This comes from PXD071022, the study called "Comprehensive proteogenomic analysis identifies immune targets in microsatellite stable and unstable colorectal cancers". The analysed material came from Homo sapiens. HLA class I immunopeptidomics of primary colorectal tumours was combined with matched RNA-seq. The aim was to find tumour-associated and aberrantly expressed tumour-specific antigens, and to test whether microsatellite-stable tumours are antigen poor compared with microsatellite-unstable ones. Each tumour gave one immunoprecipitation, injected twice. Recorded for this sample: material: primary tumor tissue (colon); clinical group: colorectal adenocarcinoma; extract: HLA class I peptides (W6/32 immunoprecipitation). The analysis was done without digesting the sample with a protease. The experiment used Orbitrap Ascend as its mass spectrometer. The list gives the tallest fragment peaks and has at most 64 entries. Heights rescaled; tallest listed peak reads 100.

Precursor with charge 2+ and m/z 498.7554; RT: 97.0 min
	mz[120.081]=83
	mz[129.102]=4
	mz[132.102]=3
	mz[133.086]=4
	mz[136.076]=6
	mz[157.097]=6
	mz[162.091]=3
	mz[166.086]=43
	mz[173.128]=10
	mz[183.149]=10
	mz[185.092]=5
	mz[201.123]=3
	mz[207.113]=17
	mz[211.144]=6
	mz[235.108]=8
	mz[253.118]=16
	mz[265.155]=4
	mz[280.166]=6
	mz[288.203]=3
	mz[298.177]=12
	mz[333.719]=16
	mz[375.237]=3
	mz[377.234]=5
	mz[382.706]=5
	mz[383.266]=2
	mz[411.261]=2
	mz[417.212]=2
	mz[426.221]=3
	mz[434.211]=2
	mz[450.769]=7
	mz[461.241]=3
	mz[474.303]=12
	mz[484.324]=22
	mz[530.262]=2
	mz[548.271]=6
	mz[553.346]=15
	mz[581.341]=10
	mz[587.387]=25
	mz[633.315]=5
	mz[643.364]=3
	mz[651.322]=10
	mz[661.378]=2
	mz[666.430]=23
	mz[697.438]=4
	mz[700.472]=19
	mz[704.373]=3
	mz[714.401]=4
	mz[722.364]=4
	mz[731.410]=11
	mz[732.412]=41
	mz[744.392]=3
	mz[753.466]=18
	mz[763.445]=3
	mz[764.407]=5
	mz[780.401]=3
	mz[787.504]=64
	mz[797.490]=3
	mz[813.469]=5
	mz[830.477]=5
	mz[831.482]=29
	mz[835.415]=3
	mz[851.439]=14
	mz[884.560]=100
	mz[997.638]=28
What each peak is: 120.081 = immonium F, 136.076 = immonium Y, 157.097 = a2, 166.086 = y1, 185.092 = b2, 235.108 = y2-18, 253.118 = y2, 280.166 = b3-18, 298.177 = b3, 461.241 = b4, 530.262 = b5-18, 548.271 = b5, 744.392 = b7
Suggested sequence: SPLYSPVSF
Reliability: 99%
Mods: none; Theoretical neutral mass: 995.4964 Da; Explained intensity: 24%; Bond coverage: 6 of 8; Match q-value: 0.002; Protein's organism: Homo sapiens; Order taken from the database: S1-P2, P6-V7
Apparently also in the isolation window: LPSLLVRSL [z=2] - 132.102 = y1, 211.144 = b2, 375.237 = y3, 411.261 = b4, 474.303 = y4, 587.387 = y5, 700.472 = y6, 787.504 = y7, 884.560 = y8